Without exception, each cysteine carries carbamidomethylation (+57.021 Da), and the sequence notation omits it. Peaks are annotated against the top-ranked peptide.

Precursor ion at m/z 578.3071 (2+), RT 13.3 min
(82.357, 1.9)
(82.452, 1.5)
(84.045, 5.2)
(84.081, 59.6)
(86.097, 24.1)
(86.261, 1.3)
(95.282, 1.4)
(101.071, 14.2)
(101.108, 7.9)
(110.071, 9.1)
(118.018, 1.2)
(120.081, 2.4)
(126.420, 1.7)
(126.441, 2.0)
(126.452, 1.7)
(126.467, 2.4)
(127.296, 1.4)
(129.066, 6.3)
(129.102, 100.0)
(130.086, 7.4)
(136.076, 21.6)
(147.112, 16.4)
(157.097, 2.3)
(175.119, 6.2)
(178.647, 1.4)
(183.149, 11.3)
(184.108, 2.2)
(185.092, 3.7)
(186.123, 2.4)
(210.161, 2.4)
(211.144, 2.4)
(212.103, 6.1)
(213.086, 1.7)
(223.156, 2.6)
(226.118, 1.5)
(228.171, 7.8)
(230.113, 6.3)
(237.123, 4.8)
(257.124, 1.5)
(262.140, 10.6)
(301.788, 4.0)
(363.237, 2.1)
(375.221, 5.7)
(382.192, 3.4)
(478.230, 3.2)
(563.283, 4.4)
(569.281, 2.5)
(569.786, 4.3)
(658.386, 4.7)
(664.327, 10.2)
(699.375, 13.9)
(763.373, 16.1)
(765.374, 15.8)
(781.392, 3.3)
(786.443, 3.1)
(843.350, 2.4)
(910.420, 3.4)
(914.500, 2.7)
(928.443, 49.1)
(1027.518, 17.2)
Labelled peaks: y1+ +K = 147.112 | y2+ +D = 262.140 | y3+ +I = 375.221 | y5+ +GM = 563.283 | y6+ +T = 664.327 | y7+ +T = 765.374 | y8+ +Y = 928.443 | y9+ +V = 1027.518 | b2+ +KV = 228.171 | b7+ = 781.392 | y1-H2O+ = 129.102 | y1-NH3+ = 130.086 | y8-H2O+ = 910.420 | b2-H2O+ = 210.161 | b2-NH3+ = 211.144 | b7-H2O+ = 763.373 | b7-H2O++ = 382.192 | a1+ = 101.108 | a3+ = 363.237 | parent-NH3++ = 569.786 | imm(K-NH3) = 84.081 | imm(L/I) = 86.097 | imm(Y) = 136.076
Top hit: KVYTTGMIDK
Match probability: 99%
Modified residues: none
Monoisotopic mass: 1154.6005 Da
Precursor mass error: -0.8 ppm
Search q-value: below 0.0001
Source protein: Ribosome maturation protein SDO1 (SMACR_01910, A0A8S8ZYL1)
Residues: 127-136
Protein's organism: Sordaria macrospora
Precursor neutral mass: 1154.600 Da

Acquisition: Sampled organism(s): Sordaria macrospora. The sample: strain: R19027 (wild type); genotype: wild type; genome: PRJNA391581; material: mycelium; time: 7 days; medium: BMM liquid medium; method: trypsin digestion, pH 8. Digestion protease: trypsin.